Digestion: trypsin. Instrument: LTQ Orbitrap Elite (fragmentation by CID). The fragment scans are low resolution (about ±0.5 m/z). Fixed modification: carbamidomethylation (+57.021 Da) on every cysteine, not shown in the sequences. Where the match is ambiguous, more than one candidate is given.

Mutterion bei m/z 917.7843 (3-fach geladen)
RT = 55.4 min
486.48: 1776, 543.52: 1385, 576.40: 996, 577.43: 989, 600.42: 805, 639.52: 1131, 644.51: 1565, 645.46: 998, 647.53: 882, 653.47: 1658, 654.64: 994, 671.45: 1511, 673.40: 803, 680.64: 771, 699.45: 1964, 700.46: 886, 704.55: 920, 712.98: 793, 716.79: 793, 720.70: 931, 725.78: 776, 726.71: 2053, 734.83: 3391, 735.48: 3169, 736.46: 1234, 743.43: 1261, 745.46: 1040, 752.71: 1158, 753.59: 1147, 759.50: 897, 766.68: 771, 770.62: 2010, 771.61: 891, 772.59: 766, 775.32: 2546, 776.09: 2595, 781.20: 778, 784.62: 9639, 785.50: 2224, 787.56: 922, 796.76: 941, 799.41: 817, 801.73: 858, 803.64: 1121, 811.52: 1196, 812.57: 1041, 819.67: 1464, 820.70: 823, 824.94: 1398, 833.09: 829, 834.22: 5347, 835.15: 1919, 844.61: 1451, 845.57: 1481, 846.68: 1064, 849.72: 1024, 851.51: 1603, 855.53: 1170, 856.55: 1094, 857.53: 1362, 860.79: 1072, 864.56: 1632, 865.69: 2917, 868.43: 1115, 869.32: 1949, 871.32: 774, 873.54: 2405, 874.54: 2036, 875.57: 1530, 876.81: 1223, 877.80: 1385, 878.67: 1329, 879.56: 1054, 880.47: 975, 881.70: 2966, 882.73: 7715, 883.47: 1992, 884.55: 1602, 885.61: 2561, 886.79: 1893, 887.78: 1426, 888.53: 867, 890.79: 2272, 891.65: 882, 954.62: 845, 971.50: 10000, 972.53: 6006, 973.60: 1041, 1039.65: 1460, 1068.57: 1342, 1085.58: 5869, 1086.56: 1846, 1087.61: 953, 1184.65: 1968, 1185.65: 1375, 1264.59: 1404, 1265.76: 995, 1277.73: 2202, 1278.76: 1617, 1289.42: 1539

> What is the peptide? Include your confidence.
{"SGDALRVPSGTTYYVVNPDNNENLR": "firm"}

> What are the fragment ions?
  600.42 b6
  653.47 b13++
  699.45 b7
  700.46 b7 iso1
  725.78 b14-H2O++
  734.83 b14++
  759.50 y6
  784.62 b15++
  834.22 b16++
  883.47 b9
  971.50 y8
  972.53 y8 iso1
  1085.58 y9
  1086.56 y9 iso1
  1184.65 y10
  1185.65 y10 iso1
  1289.42 b24++

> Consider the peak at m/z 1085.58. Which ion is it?
m/z: 1085.58 | Ion: y9 | Description: the last 9 residues (NPDNNENLR), charge 1+

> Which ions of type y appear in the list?
y6, y8, y9 and y10.